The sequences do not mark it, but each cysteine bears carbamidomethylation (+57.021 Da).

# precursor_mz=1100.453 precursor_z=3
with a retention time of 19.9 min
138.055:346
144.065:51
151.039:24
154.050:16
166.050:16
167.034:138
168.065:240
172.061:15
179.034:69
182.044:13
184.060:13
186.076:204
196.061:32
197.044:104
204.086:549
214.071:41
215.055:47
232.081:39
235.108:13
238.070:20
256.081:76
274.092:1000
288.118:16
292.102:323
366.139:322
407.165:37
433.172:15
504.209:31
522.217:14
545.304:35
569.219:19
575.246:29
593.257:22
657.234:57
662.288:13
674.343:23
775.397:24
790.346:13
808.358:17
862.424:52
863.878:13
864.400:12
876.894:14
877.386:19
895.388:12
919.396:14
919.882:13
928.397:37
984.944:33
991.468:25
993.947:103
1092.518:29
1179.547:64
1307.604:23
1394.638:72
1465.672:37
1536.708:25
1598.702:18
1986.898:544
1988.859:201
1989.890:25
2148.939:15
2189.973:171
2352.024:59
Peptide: SFSEAASQSTESTERQEL + O-linked sugar of composition HexNAc2Hex2NeuAc2 (+1312.455 Da) (site open)
Probability: 90%
Other candidates: -
Precursor neutral mass: 3298.337 Da
Fragment annotation: 274.09 (NeuAc-H2O), 204.09 (HexNAc), 1986.90 (Y0), 138.06 (HexNAc fragment), 292.10 (NeuAc), 366.14 (HexHexNAc), 168.07 (HexNAc-2H2O), 186.08 (HexNAc-H2O), 2189.97 (Y1), 993.95 (Y0^2), 1394.64 (y12), 1179.55 (y10), 657.23 (HexHexNAcNeuAc), 862.42 (y7), 144.07 (HexNAc fragment), 928.40 (b17^2), 1465.67 (y13), 545.30 (y4), 504.21 (b5-H2O), 575.25 (b6-H2O), 1092.52 (y9), 1536.71 (y14), 991.47 (y8), 775.40 (y6), 1307.60 (y11), 674.34 (y5), 593.26 (b6), 1598.70 (b15), 288.12 (int SEA), 433.17 (b4-H2O), 919.40 (b17-H2O^2), 876.89 (y16^2), 522.22 (b5), 919.88 (b17-NH3^2), 863.88 (b16^2), 235.11 (b2), 790.35 (b8-H2O), 895.39 (b9)

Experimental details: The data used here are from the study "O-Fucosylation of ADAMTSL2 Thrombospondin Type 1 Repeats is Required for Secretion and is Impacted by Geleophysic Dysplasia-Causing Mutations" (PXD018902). organism=Mus musculus. Sample details: strain: HEK293T (expression host); material: purified recombinant ADAMTSL2-Myc-6xHis protein. Proteolysis: chymotrypsin. Data were collected with HCD fragmentation on Q Exactive.